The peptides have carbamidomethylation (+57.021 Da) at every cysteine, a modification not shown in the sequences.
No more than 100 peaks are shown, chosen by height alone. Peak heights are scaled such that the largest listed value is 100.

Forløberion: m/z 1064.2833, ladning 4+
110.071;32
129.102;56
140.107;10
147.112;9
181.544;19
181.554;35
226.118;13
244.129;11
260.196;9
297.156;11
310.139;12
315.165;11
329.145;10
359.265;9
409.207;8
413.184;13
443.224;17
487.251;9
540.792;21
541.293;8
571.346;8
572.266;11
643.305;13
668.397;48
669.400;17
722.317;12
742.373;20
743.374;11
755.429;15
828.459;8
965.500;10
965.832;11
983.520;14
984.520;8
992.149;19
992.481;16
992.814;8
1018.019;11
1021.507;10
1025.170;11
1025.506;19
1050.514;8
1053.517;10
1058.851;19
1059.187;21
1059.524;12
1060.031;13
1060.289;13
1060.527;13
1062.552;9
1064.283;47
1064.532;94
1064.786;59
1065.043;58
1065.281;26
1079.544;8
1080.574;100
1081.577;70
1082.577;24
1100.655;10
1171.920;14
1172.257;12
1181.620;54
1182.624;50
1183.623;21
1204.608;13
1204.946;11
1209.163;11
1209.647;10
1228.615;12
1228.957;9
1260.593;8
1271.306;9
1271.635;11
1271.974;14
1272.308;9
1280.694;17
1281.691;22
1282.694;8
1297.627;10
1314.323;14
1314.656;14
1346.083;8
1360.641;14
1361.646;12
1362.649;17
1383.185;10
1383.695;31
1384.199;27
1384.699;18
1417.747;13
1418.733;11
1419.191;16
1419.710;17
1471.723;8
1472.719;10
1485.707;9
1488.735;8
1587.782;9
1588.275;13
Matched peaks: y10 (1080.574), y10 13C (1081.577), y1-18 (129.102), y11 (1181.620), y11 13C (1182.624), y6 (668.397), imm H (110.071), y25^2 13C (1383.695), y25^2 13C2 (1384.199), y10 13C2 (1082.577), y12 13C (1281.691), y11 13C2 (1183.623), y10^2 (540.792), b7 (742.373), y25^2 13C3 (1384.699), b12 13C2 (1362.649), b4 (443.224), y12 (1280.694), y6 13C (669.400), y7 (755.429), y9 (983.520), b12 (1360.641), int(PPMS) (413.184), b6 (643.305), y13 (1417.747), b12 13C (1361.646), int(PPD) (310.139), b5 (572.266), b3 (315.165), int(DK) (244.129), b7 13C (743.374), b3-18 (297.156), y25^2 (1383.185), int(QEA) (329.145), y3 (359.265), y1 (147.112), y2 (260.196), b13 (1488.735), y5 (571.346), int(PPDV) (409.207), y10^2 13C (541.293), b19^2 (1050.514), y9 13C (984.520), y12 13C2 (1282.694)
Candidate peptides: {"ADKQEAVFENLDKPGETQVISYEMLHVTPPMSPPDVLK isolated at M+1": "40%", "ADKQEAVFENLDKPGETQ(+0.98)VISYEMLHVTPPMSPPDVLK": "10%"}
The extra dalton could be deamidation or an isotope peak.
Measured neutral mass: 4253.104 Da (M+1 peak)

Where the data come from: The study's record names Escherichia coli and Homo sapiens. Conditions of this sample: strain: A549; material: cells; treatment: 4% formaldehyde fixation; dose: 1 mM labeling reagent; time: 30 min labeling; medium: Ham's F-12K with 10% FBS. Protein cleavage by trypsin. Instrument = Orbitrap Eclipse; fragmentation = HCD.